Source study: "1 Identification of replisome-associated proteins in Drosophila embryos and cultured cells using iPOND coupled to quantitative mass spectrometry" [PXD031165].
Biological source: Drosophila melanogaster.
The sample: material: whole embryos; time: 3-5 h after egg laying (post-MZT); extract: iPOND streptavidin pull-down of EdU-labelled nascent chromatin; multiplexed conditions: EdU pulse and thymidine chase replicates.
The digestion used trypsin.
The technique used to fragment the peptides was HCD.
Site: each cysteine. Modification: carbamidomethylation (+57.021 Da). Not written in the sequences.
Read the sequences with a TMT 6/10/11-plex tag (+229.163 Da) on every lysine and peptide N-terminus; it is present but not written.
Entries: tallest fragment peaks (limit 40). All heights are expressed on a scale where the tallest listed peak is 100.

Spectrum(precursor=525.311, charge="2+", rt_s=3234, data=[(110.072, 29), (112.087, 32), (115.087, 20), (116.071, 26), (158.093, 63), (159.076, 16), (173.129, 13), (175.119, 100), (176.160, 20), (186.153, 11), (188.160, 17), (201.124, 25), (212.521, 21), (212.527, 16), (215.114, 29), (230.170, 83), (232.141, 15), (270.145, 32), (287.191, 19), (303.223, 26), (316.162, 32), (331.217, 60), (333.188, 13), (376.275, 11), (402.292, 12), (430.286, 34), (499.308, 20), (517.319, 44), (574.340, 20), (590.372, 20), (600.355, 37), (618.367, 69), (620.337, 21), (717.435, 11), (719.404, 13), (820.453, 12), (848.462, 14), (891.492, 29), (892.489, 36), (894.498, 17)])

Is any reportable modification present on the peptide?
Nope.

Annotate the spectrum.
m/z 112.087: imm R-NH3
m/z 158.093: y(1)-NH3
m/z 159.076: int TG
m/z 173.129: int TV-CO
m/z 175.119: y(1)
m/z 201.124: int TV
m/z 215.114: y(2)-NH3
m/z 230.170: cleaved tag
m/z 232.141: y(2)
m/z 303.223: a(1)
m/z 316.162: y(3)-NH3
m/z 331.217: b(1)
m/z 333.188: y(3)
m/z 402.292: a(2)
m/z 430.286: b(2)
m/z 499.308: b(3)-H2O
m/z 517.319: b(3)
m/z 590.372: a(4)
m/z 600.355: b(4)-H2O
m/z 618.367: b(4)
m/z 620.337: y(6)
m/z 717.435: b(5)
m/z 719.404: y(7)

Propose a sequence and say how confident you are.
TVSTVTGR
ID confidence: 99%

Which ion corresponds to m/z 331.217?
m/z 331.217 represents b(1), namely the first residue (T), charge 1+.